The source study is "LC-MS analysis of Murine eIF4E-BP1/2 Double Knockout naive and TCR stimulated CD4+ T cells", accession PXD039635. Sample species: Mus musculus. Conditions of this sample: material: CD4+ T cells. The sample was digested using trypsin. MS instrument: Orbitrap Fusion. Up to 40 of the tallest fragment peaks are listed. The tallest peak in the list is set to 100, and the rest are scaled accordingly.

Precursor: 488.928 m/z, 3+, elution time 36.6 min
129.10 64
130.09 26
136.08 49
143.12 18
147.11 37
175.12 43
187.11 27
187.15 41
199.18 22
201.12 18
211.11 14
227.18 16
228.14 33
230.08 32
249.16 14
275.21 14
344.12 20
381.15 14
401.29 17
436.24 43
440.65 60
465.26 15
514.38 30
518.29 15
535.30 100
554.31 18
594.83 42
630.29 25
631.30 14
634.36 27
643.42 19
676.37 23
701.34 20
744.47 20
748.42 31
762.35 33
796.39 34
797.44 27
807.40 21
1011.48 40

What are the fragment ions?
m/z 147.11: y1 +K
m/z 275.21: y2 +K
m/z 518.29: y4 +NE
m/z 796.39: y6 +YD
m/z 1011.48: y8 +SQ
m/z 228.14: b2 +VQ
m/z 129.10: y1-H2O
m/z 130.09: y1-NH3
m/z 211.11: b2-NH3
m/z 136.08: Imm-Y

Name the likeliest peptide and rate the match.
VQLLSQYDNEKK
Confidence in the match: confident

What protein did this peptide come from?
Formin-like protein 1 (Fmnl1, Q9JL26), residues 53 to 64.

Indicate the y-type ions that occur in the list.
y1, y2, y4, y6 and y8.

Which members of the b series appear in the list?
b2.

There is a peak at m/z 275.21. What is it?
The identity of the m/z 275.21 peak is y2: the last 2 residues (KK), charge 1+.